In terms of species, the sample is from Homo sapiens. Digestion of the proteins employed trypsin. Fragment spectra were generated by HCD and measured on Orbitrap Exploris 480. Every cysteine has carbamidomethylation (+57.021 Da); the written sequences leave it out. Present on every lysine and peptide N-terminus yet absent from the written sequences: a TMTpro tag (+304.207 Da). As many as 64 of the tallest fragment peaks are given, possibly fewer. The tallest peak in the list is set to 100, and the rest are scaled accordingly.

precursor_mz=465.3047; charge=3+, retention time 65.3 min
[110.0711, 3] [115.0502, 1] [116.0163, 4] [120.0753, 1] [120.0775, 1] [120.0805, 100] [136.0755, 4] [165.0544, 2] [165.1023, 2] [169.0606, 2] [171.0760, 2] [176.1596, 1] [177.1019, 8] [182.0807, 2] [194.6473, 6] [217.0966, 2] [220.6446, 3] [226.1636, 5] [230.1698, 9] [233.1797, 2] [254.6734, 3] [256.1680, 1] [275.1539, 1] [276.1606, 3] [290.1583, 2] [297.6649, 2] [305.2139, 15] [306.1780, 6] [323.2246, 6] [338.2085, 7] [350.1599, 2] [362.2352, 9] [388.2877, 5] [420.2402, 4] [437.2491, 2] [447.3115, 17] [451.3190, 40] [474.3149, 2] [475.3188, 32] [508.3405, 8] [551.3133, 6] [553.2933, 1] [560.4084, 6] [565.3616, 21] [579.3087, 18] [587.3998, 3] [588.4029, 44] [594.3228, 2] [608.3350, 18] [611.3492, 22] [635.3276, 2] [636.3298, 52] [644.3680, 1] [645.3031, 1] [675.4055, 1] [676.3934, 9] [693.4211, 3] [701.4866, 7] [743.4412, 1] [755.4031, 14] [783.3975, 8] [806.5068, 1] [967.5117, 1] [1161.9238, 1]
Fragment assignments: 451.3190 y1 +K, 226.1636 y1++, 508.3405 y2 +G, 254.6734 y2++, 565.3616 y3 +G, 693.4211 y4 +Q, 806.5068 y5 +I, 362.2352 b1 +G, 475.3188 b2 +I, 588.4029 b3 +I, 701.4866 b4 +I, 675.4055 y4-H2O, 676.3934 y4-NH3, 560.4084 a3, 305.2139 whole tag
Interpretation: GIIIQGGK, 99%
PTMs: only the fixed ones; Chemical formula: C51[13C]14H114N12[15N]4O16; Calculated mass: 1392.8950 Da; Mass error: -1.9 ppm; Protein match: Neuropilin-1 (NRP1, O14786); Species: Homo sapiens; Order taken from the database: none